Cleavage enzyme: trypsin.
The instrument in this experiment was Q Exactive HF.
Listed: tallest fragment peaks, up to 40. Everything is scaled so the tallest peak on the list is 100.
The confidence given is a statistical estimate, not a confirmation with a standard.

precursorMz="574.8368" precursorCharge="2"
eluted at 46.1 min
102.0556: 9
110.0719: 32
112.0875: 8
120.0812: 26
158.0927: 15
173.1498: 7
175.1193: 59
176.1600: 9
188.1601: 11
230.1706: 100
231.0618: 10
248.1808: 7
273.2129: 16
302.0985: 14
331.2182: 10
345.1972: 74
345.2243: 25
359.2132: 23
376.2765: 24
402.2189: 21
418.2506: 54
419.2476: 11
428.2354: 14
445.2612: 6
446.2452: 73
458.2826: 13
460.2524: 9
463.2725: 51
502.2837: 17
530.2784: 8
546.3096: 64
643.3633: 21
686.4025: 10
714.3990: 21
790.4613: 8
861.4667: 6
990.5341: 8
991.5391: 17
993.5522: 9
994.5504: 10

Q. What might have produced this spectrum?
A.
1. [TMT6plex]-EVQGAFLR (confidence 0.98)

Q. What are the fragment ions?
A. 102.0556 (Imm-E) | 112.0875 (Imm-R-NH3) | 120.0812 (Imm-F) | 158.0927 (y1-NH3) | 175.1193 (y1) | 230.1706 (tag ion) | 331.2182 (a1) | 359.2132 (b1) | 458.2826 (b2) | 546.3096 (y5-NH3) | 643.3633 (b4) | 686.4025 (a5) | 714.3990 (b5) | 790.4613 (y7) | 861.4667 (b6)